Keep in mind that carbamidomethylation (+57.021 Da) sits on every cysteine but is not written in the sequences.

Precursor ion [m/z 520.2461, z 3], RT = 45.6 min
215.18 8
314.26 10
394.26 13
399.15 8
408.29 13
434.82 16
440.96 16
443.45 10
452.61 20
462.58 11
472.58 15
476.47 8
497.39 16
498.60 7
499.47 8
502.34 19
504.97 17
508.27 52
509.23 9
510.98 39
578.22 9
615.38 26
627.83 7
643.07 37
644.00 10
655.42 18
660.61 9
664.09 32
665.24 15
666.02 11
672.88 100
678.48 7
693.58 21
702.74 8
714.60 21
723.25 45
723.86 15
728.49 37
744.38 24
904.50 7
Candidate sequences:
#1 LTFHGVCETCQAK[+8.0142], probability 99%
PTMs: a heavy SILAC label on K13
Formula: C59[13C]6H103N17[15N]2O21S2
Calculated mass: 1557.7159 Da
Error: +0.3 ppm
Intensity explained: 47%
Bonds covered: 8 of 12
Source protein: Iron uptake regulatory protein (NWMN_1406, A0A0H3KGM3)
Residues: 134-146
Order not fixed by the main ion series: F3-H4, T9-A12
Fragment ions: 615.38 y5, 744.38 y6, 904.50 y7, 452.61 y7 2+, 502.34 y8 2+, 672.88 y11 2+, 723.25 y12 2+, 215.18 b2, 499.47 b4, 655.42 b6, 408.29 b7 2+, 472.58 b8 2+, 702.74 b12 2+, 664.09 y11-H2O 2+, 714.60 y12-H2O 2+

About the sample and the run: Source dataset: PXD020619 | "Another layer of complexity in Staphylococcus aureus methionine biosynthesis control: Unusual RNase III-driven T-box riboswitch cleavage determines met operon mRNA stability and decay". This sample is of Staphylococcus aureus subsp. aureus str. Newman origin. Protein digestion was performed with trypsin. Fragmented using CID. Fragment tolerance: 0.5 m/z.